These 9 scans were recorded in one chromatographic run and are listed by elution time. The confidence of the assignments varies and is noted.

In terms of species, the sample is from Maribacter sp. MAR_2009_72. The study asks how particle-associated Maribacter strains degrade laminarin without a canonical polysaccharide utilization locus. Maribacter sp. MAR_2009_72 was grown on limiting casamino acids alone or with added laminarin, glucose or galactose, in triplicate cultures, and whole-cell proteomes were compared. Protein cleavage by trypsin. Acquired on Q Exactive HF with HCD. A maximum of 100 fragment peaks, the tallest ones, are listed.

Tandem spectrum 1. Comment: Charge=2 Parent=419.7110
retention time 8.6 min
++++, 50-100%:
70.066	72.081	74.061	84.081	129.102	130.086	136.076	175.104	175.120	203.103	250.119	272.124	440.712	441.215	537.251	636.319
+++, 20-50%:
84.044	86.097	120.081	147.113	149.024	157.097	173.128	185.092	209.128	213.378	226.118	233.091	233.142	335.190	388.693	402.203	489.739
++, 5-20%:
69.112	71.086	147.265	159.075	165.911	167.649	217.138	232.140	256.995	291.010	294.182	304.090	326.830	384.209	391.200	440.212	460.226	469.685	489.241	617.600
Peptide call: TTVSDTSK (70%)
Fragment assignments: 72.08 is imm. V | 74.06 is a1 | 84.08 is imm. K-NH3 | 129.10 is y1-H2O | 130.09 is y1-NH3 | 147.11 is y1 | 185.09 is b2-H2O | 203.10 is b2 | 335.19 is y3 | 537.25 is y5 | 636.32 is y6

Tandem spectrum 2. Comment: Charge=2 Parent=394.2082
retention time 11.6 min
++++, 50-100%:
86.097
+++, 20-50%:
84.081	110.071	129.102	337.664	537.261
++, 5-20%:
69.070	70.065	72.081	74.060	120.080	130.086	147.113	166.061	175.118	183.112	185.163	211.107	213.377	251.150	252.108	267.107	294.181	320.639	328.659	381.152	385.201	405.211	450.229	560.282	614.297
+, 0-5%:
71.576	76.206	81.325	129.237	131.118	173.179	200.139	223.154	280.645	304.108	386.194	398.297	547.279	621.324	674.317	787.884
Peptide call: no confident match

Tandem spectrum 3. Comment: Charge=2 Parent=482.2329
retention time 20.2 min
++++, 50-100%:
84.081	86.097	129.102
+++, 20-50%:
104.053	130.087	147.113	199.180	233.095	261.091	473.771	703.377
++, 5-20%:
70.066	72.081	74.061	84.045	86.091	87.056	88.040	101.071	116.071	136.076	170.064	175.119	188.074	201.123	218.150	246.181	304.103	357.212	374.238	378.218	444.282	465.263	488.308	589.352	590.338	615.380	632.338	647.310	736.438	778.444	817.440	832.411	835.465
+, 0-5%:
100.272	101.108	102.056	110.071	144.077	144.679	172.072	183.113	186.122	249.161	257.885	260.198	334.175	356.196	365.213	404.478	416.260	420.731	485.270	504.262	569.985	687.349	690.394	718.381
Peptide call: MEASEQIR (75%)
Fragment assignments: 84.05 is imm. E-H2O | 86.10 is imm. L/I | 101.07 is imm. Q | 102.06 is imm. E | 104.05 is imm. M | 175.12 is y1 | 233.10 is a2 | 261.09 is b2 | 416.26 is y3 | 632.34 is y5 | 703.38 is y6 | 832.41 is y7
Likely also present: KGYLQNIK (2+, m/z 482.28): 147.11 is y1 | 260.20 is y2 | 374.24 is y3 | 615.38 is y5 | 778.44 is y6 | 835.47 is y7

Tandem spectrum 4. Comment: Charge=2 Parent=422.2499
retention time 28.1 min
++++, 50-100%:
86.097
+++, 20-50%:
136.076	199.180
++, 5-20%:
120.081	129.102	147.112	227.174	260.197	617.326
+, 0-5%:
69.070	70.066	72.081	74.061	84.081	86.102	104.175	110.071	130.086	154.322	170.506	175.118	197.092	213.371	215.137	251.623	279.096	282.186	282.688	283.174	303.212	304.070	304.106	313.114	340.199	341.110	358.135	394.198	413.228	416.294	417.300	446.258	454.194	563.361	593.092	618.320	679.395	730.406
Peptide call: ILGNGELK (80%)
Fragment assignments: 84.08 is imm. K-NH3 | 86.10 is imm. L/I | 129.10 is y1-H2O | 130.09 is y1-NH3 | 147.11 is y1 | 199.18 is a2 | 227.17 is b2 | 260.20 is y2 | 358.14 is internal GNGE | 446.26 is y4 | 617.33 is y6 | 730.41 is y7

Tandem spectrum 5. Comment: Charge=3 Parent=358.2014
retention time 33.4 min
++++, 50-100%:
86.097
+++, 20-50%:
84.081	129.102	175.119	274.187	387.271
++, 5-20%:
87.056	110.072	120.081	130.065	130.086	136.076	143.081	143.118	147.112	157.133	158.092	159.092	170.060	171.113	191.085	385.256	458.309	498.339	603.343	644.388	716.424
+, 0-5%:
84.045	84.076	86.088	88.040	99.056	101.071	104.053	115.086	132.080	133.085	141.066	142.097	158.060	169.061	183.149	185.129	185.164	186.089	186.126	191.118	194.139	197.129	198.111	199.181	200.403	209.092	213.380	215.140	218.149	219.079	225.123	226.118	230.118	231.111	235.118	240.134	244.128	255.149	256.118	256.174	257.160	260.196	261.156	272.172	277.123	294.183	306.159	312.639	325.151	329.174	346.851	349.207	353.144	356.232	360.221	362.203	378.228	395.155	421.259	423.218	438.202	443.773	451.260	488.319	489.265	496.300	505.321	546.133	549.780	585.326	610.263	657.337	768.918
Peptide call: NADKWALVR (90%)
Monoisotopic mass: 1071.5825 Da
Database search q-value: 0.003
Fragment assignments: 84.08 is imm. K-NH3 | 86.10 is imm. L/I | 87.06 is a1 | 88.04 is imm. D | 158.09 is a2 | 159.09 is imm. W | 169.06 is b2-NH3 | 175.12 is y1 | 186.09 is b2 | 194.14 is y3++ | 257.16 is y2-NH3 | 274.19 is y2 | 378.23 is y6-NH3++ | 387.27 is y3 | 458.31 is y4 | 644.39 is y5

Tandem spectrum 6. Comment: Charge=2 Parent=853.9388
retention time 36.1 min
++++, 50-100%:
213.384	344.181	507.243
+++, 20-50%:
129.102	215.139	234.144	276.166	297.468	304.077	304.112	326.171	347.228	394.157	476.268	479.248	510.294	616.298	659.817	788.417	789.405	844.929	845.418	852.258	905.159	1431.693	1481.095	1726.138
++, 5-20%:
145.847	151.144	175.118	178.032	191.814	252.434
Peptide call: unassigned

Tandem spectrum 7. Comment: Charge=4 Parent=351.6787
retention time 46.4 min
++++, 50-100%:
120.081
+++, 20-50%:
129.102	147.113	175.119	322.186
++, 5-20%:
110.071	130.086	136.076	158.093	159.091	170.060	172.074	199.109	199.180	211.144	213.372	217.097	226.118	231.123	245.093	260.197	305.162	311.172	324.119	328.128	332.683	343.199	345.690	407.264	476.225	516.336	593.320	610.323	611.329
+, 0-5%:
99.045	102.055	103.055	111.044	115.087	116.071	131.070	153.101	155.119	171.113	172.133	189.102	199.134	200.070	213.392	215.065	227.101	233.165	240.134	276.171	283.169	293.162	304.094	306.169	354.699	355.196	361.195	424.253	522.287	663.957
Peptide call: no reliable match

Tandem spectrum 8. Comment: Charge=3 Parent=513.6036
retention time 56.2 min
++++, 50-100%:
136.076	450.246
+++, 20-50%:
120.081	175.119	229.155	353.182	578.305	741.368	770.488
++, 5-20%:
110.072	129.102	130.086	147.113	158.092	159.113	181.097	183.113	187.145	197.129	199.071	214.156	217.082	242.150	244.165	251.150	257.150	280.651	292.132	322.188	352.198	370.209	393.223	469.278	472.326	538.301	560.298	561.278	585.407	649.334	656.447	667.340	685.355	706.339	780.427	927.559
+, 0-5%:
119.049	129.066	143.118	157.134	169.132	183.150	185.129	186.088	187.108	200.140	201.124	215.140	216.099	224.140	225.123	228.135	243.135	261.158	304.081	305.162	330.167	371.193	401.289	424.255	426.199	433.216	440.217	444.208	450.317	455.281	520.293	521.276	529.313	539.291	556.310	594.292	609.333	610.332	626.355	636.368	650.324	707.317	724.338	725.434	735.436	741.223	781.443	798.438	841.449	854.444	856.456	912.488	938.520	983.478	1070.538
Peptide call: NIEKALEMYKSGR (50%)
Fragment assignments: 136.08 is imm. Y | 158.09 is y1-NH3 | 175.12 is y1 | 200.14 is a2 | 224.14 is y4++ | 228.14 is b2 | 371.19 is y6++ | 538.30 is b5-H2O | 556.31 is b5 | 610.33 is y5 | 741.37 is y6 | 780.43 is b7-H2O | 798.44 is b7

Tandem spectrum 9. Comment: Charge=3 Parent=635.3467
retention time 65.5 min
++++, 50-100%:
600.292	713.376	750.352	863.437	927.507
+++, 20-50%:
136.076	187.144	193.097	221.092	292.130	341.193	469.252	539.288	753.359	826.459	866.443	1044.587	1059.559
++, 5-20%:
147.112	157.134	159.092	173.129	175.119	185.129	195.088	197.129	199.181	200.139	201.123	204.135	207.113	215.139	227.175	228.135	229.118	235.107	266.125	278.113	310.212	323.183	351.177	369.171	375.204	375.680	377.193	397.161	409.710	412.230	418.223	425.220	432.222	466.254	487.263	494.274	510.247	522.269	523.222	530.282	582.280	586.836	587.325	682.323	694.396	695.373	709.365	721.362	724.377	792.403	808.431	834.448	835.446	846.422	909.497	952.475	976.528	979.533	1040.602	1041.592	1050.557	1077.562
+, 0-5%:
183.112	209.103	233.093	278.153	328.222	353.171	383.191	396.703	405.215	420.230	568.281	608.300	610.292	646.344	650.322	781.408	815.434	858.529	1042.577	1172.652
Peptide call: no reliable match